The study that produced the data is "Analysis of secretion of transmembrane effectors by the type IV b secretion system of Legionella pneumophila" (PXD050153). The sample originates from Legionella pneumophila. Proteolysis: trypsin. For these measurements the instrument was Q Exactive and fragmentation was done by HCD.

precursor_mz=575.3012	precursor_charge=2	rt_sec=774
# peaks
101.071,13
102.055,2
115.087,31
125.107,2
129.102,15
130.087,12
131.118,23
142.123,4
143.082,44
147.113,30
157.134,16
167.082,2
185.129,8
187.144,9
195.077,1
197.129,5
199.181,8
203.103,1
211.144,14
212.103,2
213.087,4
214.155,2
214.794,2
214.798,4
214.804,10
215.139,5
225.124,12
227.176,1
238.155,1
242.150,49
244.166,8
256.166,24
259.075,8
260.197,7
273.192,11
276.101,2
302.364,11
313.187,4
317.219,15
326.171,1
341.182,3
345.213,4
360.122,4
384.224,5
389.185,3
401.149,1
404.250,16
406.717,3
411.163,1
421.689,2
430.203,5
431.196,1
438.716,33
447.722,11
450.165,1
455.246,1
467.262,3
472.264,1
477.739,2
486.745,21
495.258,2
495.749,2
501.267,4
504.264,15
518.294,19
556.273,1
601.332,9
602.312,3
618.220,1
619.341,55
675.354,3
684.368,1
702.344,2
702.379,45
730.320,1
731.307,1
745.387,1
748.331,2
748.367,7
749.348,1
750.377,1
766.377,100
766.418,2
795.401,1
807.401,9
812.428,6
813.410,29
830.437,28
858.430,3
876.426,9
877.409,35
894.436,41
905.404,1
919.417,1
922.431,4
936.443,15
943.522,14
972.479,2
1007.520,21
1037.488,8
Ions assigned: 101.071 -> Q immonium, 115.087 -> a(2), 129.102 -> y(1)-H2O, 130.087 -> y(1)-NH3, 143.082 -> b(2), 147.113 -> y(1), 157.134 -> internal AL-CO, 185.129 -> internal AL, 214.155 -> internal LQ-CO, 238.155 -> b(3)-H2O, 242.150 -> internal LQ, 256.166 -> b(3), 260.197 -> y(2), 276.101 -> internal QM[+15.9949], 313.187 -> internal ALQ, 317.219 -> y(3), 384.224 -> b(4), 389.185 -> internal LQM[+15.9949], 404.250 -> y(4), 438.716 -> y(8)-H2O²⁺, 447.722 -> y(8)²⁺, 450.165 -> internal M[+15.9949]TNS, 467.262 -> b(5)-CH4SO, 472.264 -> y(9)-CH4SO²⁺, 495.258 -> y(9)-H2O²⁺, 495.749 -> y(9)-NH3²⁺, 501.267 -> y(5)-NH3, 504.264 -> y(9)²⁺, 518.294 -> y(5), 601.332 -> y(6)-H2O, 602.312 -> y(6)-NH3, 619.341 -> y(6), 702.379 -> y(7)-CH4SO, 748.367 -> y(7)-H2O, 749.348 -> y(7)-NH3, 766.377 -> y(7), 830.437 -> y(8)-CH4SO, 876.426 -> y(8)-H2O, 877.409 -> y(8)-NH3, 894.436 -> y(8), 943.522 -> y(9)-CH4SO, 1007.520 -> y(9)
ID: AALQM[+15.9949]TNSGLK (secure, 99%)
Mods: oxidation on M5 | Formula: C47H84N14O17S | Bonds covered: 9 of 10 | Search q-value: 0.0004 | From protein: Succinate dehydrogenase flavoprotein subunit (sdhA, A0AAN5KTJ4) | Residues: 22-32